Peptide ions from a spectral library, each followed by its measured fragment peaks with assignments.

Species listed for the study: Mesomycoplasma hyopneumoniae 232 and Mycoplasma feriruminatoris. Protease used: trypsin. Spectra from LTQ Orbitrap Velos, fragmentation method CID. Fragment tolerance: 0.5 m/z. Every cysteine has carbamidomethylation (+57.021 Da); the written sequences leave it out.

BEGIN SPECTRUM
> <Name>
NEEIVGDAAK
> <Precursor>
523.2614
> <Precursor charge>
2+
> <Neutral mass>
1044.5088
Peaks
208.99 (4%),
216.04 (9%) a2,
226.08 (13%) b2-18,
227.03 (5%),
244.08 (34%) b2,
245.06 (4%),
289.18 (6%) y3,
310.14 (6%),
332.14 (12%),
355.23 (5%) b3-18,
356.10 (5%) b3-17,
373.13 (47%) b3,
404.23 (6%) y4,
425.26 (4%),
436.94 (4%),
441.15 (5%),
449.89 (4%),
451.19 (7%),
452.26 (6%),
453.25 (4%),
455.31 (4%),
457.25 (4%),
458.35 (8%),
459.51 (4%),
461.22 (80%) y5,
462.20 (8%) y5 13C,
465.08 (4%),
466.06 (10%),
468.31 (7%) b4-18,
469.21 (11%) b4-17,
470.31 (7%),
471.37 (18%),
472.39 (5%),
474.42 (6%),
475.47 (6%),
477.21 (4%),
478.41 (6%),
480.41 (10%),
482.58 (7%),
483.44 (12%),
485.48 (6%),
486.27 (44%) b4,
487.37 (6%) b4 13C,
489.90 (7%),
490.89 (6%),
492.02 (10%),
493.34 (9%),
495.37 (6%),
496.40 (10%),
497.23 (11%),
560.31 (100%) y6,
561.29 (10%) y6 13C,
567.33 (4%) b5-18,
568.32 (5%) b5-17,
585.07 (24%),
648.68 (7%),
673.41 (66%) y7,
674.35 (7%) y7 13C,
714.38 (20%),
715.44 (4%),
784.45 (11%) y8-18,
802.44 (94%) y8,
803.41 (14%) y8 13C,
941.48 (11%)
END SPECTRUM
Estimated confidence: confident